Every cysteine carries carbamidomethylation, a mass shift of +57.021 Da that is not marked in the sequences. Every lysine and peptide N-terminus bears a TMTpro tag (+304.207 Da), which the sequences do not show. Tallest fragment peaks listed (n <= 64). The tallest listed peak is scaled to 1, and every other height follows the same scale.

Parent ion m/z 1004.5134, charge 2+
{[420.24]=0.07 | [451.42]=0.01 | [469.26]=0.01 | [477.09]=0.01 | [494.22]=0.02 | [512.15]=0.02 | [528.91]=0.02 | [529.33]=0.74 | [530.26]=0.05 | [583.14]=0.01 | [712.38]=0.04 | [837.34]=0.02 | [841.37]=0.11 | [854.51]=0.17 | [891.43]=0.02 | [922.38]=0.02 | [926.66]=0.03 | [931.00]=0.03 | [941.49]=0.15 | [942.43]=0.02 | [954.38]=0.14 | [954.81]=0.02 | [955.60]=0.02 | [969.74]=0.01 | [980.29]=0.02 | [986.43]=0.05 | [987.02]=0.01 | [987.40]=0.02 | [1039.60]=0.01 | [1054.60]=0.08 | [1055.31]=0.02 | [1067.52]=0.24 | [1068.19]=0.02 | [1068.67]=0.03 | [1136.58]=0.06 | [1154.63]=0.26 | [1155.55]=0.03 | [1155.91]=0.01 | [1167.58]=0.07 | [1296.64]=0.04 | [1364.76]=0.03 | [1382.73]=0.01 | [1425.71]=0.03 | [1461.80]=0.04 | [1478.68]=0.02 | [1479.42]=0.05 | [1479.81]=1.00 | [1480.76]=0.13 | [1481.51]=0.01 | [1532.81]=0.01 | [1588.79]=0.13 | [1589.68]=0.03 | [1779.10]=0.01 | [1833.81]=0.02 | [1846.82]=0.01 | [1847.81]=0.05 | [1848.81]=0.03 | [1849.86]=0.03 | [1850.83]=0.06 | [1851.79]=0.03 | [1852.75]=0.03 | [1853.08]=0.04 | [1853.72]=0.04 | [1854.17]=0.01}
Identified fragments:
529.33 y4
854.51 y7
941.49 y8
1054.60 y9
1167.58 y10
1296.64 y11
1425.71 y12
1588.79 y13
420.24 b1
712.38 b3
841.37 b4
954.38 b5
1067.52 b6
1154.63 b7
1364.76 b9
1479.81 b10
1833.81 b13
837.34 y7-NH3
1136.58 b7-H2O
1461.80 b10-H2O
530.26 y4 isotope
942.43 y8 isotope
1155.55 b7 isotope
1480.76 b10 isotope
1589.68 y13 isotope
Top hit: DYEEILSPLDPQER
Chance of being right: 99%
Calculated mass: 2007.0121 Da
Precursor error: +0.1 ppm
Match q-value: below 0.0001
Source protein: Transcriptional regulator, MarR family (KY5_7518, A0A291QLZ5)
Location: 135-148
Taxon: Streptomyces formicae
Precursor neutral mass: 2007.012 Da
Order not shown by the fragments: P8-L9, P11-E13

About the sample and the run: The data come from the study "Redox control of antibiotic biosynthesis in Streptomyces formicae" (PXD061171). Material from Streptomyces formicae was analysed. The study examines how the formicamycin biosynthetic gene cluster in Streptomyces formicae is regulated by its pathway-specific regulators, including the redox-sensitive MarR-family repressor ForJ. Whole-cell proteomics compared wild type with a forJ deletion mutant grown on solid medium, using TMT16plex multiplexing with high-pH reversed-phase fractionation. Sample details: material: whole-cell biomass; medium: SFM agar; time: 5 days growth. Proteins were proteolysed with trypsin. Measured on Orbitrap Eclipse (CID). The fragment scans are low resolution (about ±0.5 m/z).